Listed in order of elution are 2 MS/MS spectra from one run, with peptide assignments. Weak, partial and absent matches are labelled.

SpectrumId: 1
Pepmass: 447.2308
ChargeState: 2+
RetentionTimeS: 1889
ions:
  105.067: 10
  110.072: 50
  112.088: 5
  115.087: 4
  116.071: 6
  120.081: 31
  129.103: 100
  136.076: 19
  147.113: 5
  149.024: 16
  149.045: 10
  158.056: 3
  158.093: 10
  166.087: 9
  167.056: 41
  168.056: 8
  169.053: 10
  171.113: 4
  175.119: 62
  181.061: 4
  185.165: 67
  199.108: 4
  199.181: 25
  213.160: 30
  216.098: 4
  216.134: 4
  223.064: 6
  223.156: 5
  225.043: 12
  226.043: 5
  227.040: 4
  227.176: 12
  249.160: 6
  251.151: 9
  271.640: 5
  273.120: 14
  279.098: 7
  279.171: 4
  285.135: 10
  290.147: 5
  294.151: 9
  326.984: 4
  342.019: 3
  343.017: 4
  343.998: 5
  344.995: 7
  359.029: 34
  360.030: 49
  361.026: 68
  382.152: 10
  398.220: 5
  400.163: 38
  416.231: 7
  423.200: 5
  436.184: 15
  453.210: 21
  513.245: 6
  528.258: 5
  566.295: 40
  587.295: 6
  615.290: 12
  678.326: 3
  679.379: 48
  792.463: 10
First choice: unknown

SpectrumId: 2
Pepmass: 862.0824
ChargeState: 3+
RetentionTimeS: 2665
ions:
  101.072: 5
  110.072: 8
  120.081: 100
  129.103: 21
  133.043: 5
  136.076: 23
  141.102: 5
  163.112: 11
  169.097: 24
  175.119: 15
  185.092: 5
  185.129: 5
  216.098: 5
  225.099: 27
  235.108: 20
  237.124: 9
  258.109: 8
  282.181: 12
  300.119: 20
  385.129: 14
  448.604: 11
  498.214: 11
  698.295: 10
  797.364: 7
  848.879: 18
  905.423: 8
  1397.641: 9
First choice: SHC[+57.0215]IAEVKEDDLPSDLPALAADFA 90%
Molecular formula: C112H174N28O40S; Precursor error: +3.5 ppm; Share of listed intensity explained: 73%; Stretches of unproven order: S1-H2, A5-E6, K8-L12, P13-D15, P17-D22, F23-A24
Peak annotations: y2 237.124, b2 225.099, b3 385.129, b4 498.214, b6 698.295, b7 797.364, b12 1397.641, b15^2+ 848.879, b16^2+ 905.423, int PA-CO 141.102, int PA 169.097, int PS 185.092, int IA 185.129, int AAD 258.109, int LPA 282.181, int PSD 300.119, imm(H) 110.072, imm(F) 120.081, imm(C(cam)) 133.043

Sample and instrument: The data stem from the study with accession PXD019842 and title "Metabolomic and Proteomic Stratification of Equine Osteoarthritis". Sample organism: Equus caballus. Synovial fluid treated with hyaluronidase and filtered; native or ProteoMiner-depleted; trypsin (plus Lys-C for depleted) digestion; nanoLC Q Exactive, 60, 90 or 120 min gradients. Sample details: material: synovial fluid; extract: native (no depletion). Protease for the digest: trypsin. Measured on Q Exactive.